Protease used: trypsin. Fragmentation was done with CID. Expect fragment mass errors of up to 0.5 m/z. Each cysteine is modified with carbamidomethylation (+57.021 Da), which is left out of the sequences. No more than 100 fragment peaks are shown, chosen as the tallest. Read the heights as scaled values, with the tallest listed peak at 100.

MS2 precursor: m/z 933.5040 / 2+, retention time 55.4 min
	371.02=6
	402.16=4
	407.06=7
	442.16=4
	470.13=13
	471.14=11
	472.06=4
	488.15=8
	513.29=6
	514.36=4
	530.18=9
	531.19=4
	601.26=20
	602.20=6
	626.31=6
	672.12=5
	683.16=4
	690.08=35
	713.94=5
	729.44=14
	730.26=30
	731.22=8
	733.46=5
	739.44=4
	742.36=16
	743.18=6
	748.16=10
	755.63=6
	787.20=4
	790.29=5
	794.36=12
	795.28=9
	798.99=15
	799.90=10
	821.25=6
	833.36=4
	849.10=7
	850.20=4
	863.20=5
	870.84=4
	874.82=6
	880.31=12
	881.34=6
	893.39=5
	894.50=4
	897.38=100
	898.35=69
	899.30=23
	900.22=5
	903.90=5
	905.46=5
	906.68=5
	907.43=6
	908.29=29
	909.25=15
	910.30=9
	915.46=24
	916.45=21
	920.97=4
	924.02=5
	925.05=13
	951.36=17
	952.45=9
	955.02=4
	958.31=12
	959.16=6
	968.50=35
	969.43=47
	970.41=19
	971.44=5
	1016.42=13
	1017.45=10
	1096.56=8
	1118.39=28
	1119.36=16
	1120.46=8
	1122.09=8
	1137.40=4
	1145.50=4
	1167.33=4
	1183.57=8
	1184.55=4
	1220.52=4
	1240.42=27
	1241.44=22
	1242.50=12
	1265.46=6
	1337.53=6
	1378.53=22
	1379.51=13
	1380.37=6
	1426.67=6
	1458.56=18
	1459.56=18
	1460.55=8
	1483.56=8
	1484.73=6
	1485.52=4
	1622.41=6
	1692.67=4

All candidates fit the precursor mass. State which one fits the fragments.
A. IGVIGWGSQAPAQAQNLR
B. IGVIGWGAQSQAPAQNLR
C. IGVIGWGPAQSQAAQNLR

Answer: A
Matches (b and y ions) = 19 for A, 15 for B and 14 for C.

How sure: 99%
Fragment ions: [(402.16, "y3 +NLR"), (530.18, "y4 +Q"), (601.26, "y5 +A"), (729.44, "y6 +Q"), (897.38, "y8 +PA"), (968.50, "y9 +A"), (1096.56, "y10 +Q"), (1183.57, "y11 +S"), (1240.42, "y12 +G"), (1426.67, "y13 +W"), (713.94, "y13++"), (1483.56, "y14 +G"), (798.99, "y15++ +I"), (626.31, "b6"), (969.43, "b10"), (1137.40, "b12 +PA"), (1265.46, "b13 +Q"), (513.29, "y4-NH3"), (742.36, "a8 or y14++"), (880.31, "b9-H2O or y8-NH3"), (951.36, "b10-H2O or y9-NH3"), (531.19, "y4 M+1"), (602.20, "y5 M+1"), (970.41, "b10 M+1"), (1184.55, "y11 M+1"), (1241.44, "y12 M+1"), (1484.73, "y14 M+1")]